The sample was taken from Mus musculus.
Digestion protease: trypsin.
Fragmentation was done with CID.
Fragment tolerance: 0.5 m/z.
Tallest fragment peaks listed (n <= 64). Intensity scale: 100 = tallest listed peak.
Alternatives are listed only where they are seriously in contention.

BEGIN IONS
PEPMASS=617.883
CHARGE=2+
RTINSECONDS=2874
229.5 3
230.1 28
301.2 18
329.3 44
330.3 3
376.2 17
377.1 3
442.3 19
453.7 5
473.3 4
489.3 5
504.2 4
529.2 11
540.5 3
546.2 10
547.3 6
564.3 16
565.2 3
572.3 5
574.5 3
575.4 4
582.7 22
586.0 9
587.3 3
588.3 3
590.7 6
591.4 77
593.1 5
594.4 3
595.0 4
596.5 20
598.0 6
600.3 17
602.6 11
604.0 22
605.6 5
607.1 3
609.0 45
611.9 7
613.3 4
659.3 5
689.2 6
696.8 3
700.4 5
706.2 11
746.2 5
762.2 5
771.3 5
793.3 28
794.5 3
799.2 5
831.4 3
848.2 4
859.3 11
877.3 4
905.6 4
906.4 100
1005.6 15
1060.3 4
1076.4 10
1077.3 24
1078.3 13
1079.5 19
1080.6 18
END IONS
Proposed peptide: [+229.1629]-VLSC[+57.0215]GLK[+229.1629], 0.99
Chemical formula: C49[13C]8H101N11[15N]2O14S
Calculated mass: 1233.7521 Da
Bonds covered: 6 of 6
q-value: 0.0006
Species: Mus musculus
Order taken from the database: none
Marked peaks: 301.2: a1; 329.3: b1; 376.2: y1; 377.1: y1 isotope; 442.3: b2; 453.7: y6 2+; 489.3: y2; 529.2: b3; 546.2: y3; 609.0: precursor-H2O 2+; 706.2: y4; 746.2: b5; 793.3: y5; 831.4: a6; 859.3: b6; 906.4: y6